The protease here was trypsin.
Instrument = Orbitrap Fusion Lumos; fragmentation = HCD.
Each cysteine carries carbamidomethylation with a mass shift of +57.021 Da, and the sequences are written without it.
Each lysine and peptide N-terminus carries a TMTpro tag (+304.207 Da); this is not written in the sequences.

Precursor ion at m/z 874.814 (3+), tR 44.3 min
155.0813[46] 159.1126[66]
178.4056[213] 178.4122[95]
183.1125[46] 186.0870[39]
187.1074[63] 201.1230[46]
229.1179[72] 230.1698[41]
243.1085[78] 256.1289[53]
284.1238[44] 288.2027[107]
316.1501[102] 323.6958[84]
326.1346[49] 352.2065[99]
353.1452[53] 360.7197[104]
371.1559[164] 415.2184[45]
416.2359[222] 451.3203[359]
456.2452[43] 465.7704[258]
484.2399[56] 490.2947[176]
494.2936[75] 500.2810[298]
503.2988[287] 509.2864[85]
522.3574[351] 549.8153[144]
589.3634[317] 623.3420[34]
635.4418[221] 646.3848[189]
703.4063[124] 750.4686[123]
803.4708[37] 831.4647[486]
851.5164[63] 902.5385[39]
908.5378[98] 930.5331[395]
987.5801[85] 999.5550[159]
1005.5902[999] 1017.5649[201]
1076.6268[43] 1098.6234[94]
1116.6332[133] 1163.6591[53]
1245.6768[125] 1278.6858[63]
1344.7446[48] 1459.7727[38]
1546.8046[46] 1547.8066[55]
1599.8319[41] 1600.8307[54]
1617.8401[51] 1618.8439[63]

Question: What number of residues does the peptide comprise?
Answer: Residue count: 21.

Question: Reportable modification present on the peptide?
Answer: Negative.

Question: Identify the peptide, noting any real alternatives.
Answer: GQVGGQVSVEVDSAPGTDLAK
Confidence in the match: secure

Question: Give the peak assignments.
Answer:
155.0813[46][PG internal] 159.1126[66][VS-CO internal]
178.4056[213][unassigned] 178.4122[95][unassigned]
183.1125[46][unassigned] 186.0870[39][GQ internal]
187.1074[63][VS internal] 201.1230[46][VE-CO internal]
229.1179[72][VE internal] 230.1698[41][unassigned]
243.1085[78][GGQ internal] 256.1289[53][SAP internal]
284.1238[44][unassigned] 288.2027[107][unassigned]
316.1501[102][SVE internal] 323.6958[84][unassigned]
326.1346[49][unassigned] 352.2065[99][unassigned]
353.1452[53][unassigned] 360.7197[104][unassigned]
371.1559[164][DSAP internal] 415.2184[45][VSVE internal]
416.2359[222][unassigned] 451.3203[359][y1+]
456.2452[43][unassigned] 465.7704[258][unassigned]
484.2399[56][PGTDL internal] 490.2947[176][b2+]
494.2936[75][y7-H2O++] 500.2810[298][unassigned]
503.2988[287][y7++] 509.2864[85][unassigned]
522.3574[351][y2+] 549.8153[144][unassigned]
589.3634[317][b3+] 623.3420[34][unassigned]
635.4418[221][y3+] 646.3848[189][b4+]
703.4063[124][b5+] 750.4686[123][y4+]
803.4708[37][a6+] 831.4647[486][b6+]
851.5164[63][y5+] 902.5385[39][a7+]
908.5378[98][y6+] 930.5331[395][b7+]
987.5801[85][y7-H2O+] 999.5550[159][b8-H2O+]
1005.5902[999][y7+] 1017.5649[201][b8+]
1076.6268[43][y8+] 1098.6234[94][b9-H2O+]
1116.6332[133][b9+] 1163.6591[53][y9+]
1245.6768[125][b10+] 1278.6858[63][y10+]
1344.7446[48][b11+] 1459.7727[38][b12+]
1546.8046[46][b13+] 1547.8066[55][b13+ isotope]
1599.8319[41][b14-H2O+] 1600.8307[54][b14-H2O+ isotope]
1617.8401[51][b14+] 1618.8439[63][b14+ isotope]

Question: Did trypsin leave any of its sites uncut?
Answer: It has none.

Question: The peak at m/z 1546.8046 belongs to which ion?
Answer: m/z 1546.8046: b13+, the first 13 residues (GQVGGQVSVEVDS), charge 1+.